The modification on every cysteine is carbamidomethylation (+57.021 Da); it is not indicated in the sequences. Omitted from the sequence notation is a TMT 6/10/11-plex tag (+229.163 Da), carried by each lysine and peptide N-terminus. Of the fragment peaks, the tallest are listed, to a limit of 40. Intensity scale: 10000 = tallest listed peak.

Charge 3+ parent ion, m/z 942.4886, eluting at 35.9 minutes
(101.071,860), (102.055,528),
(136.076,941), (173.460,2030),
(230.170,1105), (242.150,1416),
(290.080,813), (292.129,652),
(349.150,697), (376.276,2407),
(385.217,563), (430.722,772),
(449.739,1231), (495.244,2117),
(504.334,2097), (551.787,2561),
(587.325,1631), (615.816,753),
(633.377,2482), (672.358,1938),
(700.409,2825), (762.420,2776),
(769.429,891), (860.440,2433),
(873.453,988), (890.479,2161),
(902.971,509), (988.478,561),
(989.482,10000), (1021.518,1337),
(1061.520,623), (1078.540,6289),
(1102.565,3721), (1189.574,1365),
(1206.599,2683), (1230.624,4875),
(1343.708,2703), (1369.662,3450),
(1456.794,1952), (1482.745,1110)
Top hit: LEDLCELQLLYQGMQEEQK
Probability correct: 99%
Mods: only the fixed ones | Chemical formula: C117[13C]8H203N27[15N]2O40S2 | Organism: Homo sapiens | Precursor neutral mass: 2824.444 Da
Peak identities: 101.071 is immonium Q, 102.055 is immonium E, 136.076 is immonium Y, 230.170 is intact tag, 242.150 is internal LQ, 290.080 is internal CE, 292.129 is internal YQ, 349.150 is internal YQG, 376.276 is y1, 504.334 is y2, 587.325 is b3, 633.377 is y3, 700.409 is b4, 762.420 is y4, 860.440 is b5, 873.453 is y5-NH3, 890.479 is y5, 989.482 is b6, 1021.518 is y6, 1061.520 is y7-NH3, 1078.540 is y7, 1102.565 is b7, 1189.574 is y8-NH3, 1206.599 is y8, 1230.624 is b8, 1343.708 is b9, 1369.662 is y9, 1456.794 is b10, 1482.745 is y10

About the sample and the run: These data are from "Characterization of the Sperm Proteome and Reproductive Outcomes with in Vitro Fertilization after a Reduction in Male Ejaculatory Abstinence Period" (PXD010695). Sample origin: Homo sapiens. Experimental condition: material: sperm from semen; clinical group: normal. Digest: trypsin. How were the spectra acquired? On Orbitrap Fusion, using HCD.